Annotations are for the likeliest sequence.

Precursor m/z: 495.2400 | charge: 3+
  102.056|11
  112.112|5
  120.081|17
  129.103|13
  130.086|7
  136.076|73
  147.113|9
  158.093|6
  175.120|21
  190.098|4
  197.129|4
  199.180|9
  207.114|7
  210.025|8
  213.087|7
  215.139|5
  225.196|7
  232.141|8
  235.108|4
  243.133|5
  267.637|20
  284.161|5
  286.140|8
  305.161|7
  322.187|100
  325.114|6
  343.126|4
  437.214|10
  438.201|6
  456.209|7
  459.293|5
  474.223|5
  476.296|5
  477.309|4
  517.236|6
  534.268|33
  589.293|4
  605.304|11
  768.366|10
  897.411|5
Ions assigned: 102.056 (imm E); 120.081 (imm F); 136.076 (imm Y); 158.093 (y1-NH3); 175.120 (y1); 197.129 (int TI-H2O); 207.114 (int YA-CO); 213.087 (int PD); 215.139 (int TI); 235.108 (int YA); 243.133 (int IE); 267.637 (y4(2+)); 286.140 (b3); 305.161 (y2-NH3); 322.187 (y2); 437.214 (y3); 456.209 (b5-H2O); 474.223 (b5); 517.236 (y4-NH3); 534.268 (y4); 605.304 (y5); 768.366 (y6); 897.411 (y7)
Likeliest peptide: LGDSTIEYAPDFR
Est. probability: 99%
Mods: none; Formula: C66H98N16O23; Precursor error: -0.6 ppm; Intensity explained: 78%; Source protein: Dynein axonemal heavy chain 7 (DNAH7, Q8WXX0); Position in protein: 3066-3078; Species: Homo sapiens; Order taken from the database: L1-D3, S4-T5

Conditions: This one is from Homo sapiens. Sample conditions: material: ejaculated spermatozoa. The digesting enzyme was trypsin. Fragmentation used: HCD.